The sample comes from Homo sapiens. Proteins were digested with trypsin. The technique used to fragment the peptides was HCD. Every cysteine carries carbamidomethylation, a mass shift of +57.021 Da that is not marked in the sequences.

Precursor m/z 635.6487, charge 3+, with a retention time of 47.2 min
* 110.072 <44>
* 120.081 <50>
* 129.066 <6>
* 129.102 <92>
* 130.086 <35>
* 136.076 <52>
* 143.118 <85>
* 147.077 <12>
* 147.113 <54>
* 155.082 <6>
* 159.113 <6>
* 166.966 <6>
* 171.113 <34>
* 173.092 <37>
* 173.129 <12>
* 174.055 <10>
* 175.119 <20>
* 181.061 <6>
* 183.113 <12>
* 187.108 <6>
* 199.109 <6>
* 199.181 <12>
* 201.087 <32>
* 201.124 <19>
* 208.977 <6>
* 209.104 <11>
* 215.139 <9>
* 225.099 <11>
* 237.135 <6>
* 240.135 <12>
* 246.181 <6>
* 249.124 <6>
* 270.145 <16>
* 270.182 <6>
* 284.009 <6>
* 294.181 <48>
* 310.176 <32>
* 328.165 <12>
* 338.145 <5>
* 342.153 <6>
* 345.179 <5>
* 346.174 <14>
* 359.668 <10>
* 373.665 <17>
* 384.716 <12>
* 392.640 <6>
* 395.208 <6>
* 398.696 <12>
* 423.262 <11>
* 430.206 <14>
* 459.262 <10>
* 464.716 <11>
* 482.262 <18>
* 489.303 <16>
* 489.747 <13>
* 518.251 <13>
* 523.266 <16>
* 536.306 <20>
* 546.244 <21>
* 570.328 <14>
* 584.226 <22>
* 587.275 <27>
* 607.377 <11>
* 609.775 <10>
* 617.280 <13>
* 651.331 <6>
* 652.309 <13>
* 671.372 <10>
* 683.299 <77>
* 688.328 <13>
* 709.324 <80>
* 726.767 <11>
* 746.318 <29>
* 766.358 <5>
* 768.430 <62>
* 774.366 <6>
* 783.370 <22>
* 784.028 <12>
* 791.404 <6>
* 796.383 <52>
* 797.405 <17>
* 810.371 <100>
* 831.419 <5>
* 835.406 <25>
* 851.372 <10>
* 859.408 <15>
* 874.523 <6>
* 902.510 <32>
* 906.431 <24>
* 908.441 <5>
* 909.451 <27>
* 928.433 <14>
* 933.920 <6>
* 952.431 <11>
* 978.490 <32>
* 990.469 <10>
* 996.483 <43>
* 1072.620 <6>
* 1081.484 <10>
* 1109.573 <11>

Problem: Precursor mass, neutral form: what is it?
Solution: Neutral mass: 1903.924 Da; formula: (m/z − 1.00728) × 3.

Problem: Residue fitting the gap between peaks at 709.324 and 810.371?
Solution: It works out to 101.047, which fits threonine (T) (residue mass 101.048).

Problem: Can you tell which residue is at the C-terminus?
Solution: R = arginine.

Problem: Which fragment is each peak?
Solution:
* 175.119 = y1
* 395.208 = y3
* 523.266 = y4
* 652.309 = y5
* 709.324 = y6
* 810.371 = y7
* 1109.573 = y10
* 584.226 = b5
* 683.299 = b6
* 342.153 = b6^2+
* 796.383 = b7
* 398.696 = b7^2+
* 909.451 = b8
* 996.483 = b9
* 978.490 = b9-18
* 489.747 = b9-18^2+
* 345.179 = int. SVTG
* 110.072 = imm(H)
* 136.076 = imm(Y)

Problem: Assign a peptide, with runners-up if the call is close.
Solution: [Acetyl]-HSSTEVLLSVTGEQYGR
Chance of being right: 99%

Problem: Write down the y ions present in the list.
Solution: y1, y3, y4, y5, y6, y7 and y10.

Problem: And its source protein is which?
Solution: Stromal cell-derived factor 2 (SDF2, Q99470), residues 152 to 168.